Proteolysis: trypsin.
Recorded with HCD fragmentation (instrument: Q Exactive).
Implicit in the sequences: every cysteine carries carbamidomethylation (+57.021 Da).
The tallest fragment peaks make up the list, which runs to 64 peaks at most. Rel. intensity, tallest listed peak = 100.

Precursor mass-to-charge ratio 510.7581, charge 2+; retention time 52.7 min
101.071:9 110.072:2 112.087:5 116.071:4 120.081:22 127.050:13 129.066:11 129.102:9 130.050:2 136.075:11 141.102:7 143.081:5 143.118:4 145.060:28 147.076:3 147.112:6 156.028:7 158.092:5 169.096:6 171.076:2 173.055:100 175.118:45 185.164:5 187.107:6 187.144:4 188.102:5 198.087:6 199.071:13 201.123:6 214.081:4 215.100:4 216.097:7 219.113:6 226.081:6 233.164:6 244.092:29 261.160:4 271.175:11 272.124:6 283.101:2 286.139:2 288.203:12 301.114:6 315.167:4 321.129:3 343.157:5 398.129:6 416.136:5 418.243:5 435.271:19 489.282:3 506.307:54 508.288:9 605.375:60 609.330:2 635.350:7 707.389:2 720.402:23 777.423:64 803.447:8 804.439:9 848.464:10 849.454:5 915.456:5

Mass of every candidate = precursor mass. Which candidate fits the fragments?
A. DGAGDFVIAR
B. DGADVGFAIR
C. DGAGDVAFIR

C, i.e. DGAGDVAFIR. Matches (b and y ions) = 9 for A, 7 for B and 12 for C.

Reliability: 99%
Ions assigned: 101.071 (int. GA-CO) | 112.087 (Imm-R-NH3) | 120.081 (Imm-F) | 129.066 (int. GA) | 145.060 (a2) | 158.092 (y1-NH3) | 173.055 (b2) | 175.118 (y1) | 187.107 (int. DV-CO) | 215.100 (int. DV) | 216.097 (a3) | 219.113 (int. AF) | 226.081 (b3-H2O) | 233.164 (int. FI-CO) | 244.092 (b3) | 261.160 (int. FI) | 271.175 (y2-NH3) | 272.124 (int. GDV) | 283.101 (b4-H2O) | 286.139 (int. DVA) | 288.203 (y2) | 301.114 (b4) | 398.129 (b5-H2O) | 416.136 (b5) | 418.243 (y3-NH3) | 435.271 (y3) | 489.282 (y4-NH3) | 506.307 (y4) | 605.375 (y5) | 720.402 (y6) | 777.423 (y7) | 848.464 (y8)